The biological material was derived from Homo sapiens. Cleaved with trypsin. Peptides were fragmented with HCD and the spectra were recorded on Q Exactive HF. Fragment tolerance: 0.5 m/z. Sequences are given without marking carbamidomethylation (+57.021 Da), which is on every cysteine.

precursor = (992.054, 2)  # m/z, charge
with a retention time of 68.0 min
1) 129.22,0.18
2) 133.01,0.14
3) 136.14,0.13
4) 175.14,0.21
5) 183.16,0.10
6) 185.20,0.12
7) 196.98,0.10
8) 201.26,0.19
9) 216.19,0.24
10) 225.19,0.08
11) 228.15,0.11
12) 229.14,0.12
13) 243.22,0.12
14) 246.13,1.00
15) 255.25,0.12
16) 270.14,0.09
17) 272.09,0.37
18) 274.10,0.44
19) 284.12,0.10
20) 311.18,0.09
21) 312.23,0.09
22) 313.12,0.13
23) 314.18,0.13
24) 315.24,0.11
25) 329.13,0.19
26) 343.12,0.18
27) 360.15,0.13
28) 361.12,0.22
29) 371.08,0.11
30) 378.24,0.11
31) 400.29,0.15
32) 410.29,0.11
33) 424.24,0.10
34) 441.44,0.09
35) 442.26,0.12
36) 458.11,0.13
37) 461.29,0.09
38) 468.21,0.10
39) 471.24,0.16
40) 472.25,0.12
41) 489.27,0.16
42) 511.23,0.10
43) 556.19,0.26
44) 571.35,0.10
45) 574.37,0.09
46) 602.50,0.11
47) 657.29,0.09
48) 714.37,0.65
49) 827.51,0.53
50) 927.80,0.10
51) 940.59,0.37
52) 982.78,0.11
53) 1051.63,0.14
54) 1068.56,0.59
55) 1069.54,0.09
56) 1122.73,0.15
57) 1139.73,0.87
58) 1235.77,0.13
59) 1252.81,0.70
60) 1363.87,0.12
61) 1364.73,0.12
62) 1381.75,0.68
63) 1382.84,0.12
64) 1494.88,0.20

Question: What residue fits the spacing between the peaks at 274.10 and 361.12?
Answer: Measured gap 87.02 versus residue mass 87.03: a match to serine (S).

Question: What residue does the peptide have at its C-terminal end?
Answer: Arginine (R).

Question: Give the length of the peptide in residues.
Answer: The peptide is 18 residues long.

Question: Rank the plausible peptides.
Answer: {"CISQLELAQLIGTGVKPR": 0.99}

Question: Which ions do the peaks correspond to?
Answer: {"a2": 246.13, "y11": 1139.73, "y12": 1252.81, "y13": 1381.75, "y7": 714.37, "y10": 1068.56, "y8": 827.51, "b2": 274.10, "y9": 940.59, "y2": 272.09, "y5": 556.19, "b3": 361.12, "y1": 175.14, "y14": 1494.88, "b3-H2O": 343.12, "b4": 489.27, "b4-H2O or y9^2": 471.24, "y3": 400.29, "a1": 133.01, "y10-NH3": 1051.63, "y12-NH3": 1235.77, "y13-NH3": 1364.73, "y13 M+1": 1382.84, "y10 M+1": 1069.54, "y6": 657.29, "a5": 574.37, "a4": 461.29}

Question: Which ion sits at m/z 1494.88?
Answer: The ion y14 gives the peak at m/z 1494.88; it corresponds to the last 14 residues (LELAQLIGTGVKPR), charge 1+.